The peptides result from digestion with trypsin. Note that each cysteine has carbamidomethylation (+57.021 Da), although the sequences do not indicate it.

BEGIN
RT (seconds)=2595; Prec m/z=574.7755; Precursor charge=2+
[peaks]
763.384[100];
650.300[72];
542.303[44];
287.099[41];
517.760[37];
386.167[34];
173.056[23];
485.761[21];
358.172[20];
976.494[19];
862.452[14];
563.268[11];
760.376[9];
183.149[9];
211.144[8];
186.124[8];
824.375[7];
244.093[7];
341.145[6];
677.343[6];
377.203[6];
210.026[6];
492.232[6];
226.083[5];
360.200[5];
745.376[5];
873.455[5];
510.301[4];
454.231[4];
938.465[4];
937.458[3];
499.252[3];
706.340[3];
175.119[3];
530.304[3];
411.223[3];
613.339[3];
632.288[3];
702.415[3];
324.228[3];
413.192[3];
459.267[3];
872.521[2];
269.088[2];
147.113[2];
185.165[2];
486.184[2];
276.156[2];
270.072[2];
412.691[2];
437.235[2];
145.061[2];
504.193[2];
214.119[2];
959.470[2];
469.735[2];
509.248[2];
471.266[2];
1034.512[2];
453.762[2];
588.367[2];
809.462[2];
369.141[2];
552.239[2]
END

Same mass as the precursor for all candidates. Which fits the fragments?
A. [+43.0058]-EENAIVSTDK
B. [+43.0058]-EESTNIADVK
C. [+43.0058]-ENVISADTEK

Choose C, [+43.0058]-ENVISADTEK. Counting the matched b and y ions gives 3 for A, 3 for B and 13 for C.

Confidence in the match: good
Fragment annotation: y7 763.384 | y6 650.300 | b2 287.099 | b3 386.167 | b1 173.056 | a3 358.172 | y9 976.494 | y8 862.452 | y5 563.268 | internal NV-CO 186.124 | y3 377.203 | y4 492.232 | y7-H2O 745.376 | b4 499.252 | y6-H2O 632.288 | b2-H2O 269.088 | y1 147.113 | y2 276.156 | b2-NH3 270.072 | a1 145.061 | internal NV 214.119 | y9-NH3 959.470 | b3-NH3 369.141